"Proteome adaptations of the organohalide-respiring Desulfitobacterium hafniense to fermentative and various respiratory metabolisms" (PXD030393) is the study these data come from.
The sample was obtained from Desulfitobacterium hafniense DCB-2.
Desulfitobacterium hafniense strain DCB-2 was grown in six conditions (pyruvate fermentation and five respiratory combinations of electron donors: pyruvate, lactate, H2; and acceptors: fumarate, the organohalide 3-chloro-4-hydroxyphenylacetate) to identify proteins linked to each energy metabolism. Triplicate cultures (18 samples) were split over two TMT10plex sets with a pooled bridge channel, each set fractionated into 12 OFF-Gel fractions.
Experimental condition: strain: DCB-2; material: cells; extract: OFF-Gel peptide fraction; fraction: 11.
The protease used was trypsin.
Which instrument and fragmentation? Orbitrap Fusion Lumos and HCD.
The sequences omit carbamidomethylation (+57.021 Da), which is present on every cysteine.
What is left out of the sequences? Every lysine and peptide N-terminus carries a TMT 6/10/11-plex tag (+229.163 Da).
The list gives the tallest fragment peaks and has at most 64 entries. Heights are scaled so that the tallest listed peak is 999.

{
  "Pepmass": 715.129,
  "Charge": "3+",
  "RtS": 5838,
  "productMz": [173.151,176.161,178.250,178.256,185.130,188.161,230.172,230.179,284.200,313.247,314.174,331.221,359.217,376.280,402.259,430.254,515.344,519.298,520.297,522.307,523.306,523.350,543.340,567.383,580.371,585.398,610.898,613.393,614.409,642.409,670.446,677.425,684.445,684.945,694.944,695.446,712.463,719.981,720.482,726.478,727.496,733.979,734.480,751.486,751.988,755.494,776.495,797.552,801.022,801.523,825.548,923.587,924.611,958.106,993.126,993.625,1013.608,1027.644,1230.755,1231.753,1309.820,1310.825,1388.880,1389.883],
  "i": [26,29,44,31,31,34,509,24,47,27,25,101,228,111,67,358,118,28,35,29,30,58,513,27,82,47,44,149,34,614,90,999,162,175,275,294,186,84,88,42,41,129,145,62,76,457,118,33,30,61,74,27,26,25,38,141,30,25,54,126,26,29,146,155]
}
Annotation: y1 +K 376.280, y2 +F 523.350, y3 +G 580.371, y4 +P 677.425, y5 +V 776.495, y6^2 +K 567.383, y7^2 +S 610.898, y9 +PA 1388.880, y9^2 694.944, y10^2 +I 751.486, y11^2 +V 801.022, b1 +E 359.217, b2 +A 430.254, b3 +I 543.340, b4 +V 642.409, b5 +I 755.494, b7 +PA 923.587, b9^2 +SK 684.445, b10^2 +V 733.979, a1 331.221, a2 402.259, a3 515.344, a4 614.409, a5 727.496, int. AI 185.130, int. AIV 284.200, int. PASK 613.393, int. PASKV 712.463, cleaved tag 230.172, b9^2 13C 684.945, y9^2 13C 695.446, b10^2 13C 734.480, y10^2 13C 751.988, y9 13C 1389.883
Leading candidate: EAIVIPASKVPGFK
Match confidence: very strong, 99%
Modified residues: only the fixed ones
Explained intensity: 82%
Bonds covered: 12 of 13
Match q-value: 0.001
Species: Desulfitobacterium hafniense
Observed mass: 2142.365 Da
Residues whose order the peaks leave open: P6-A7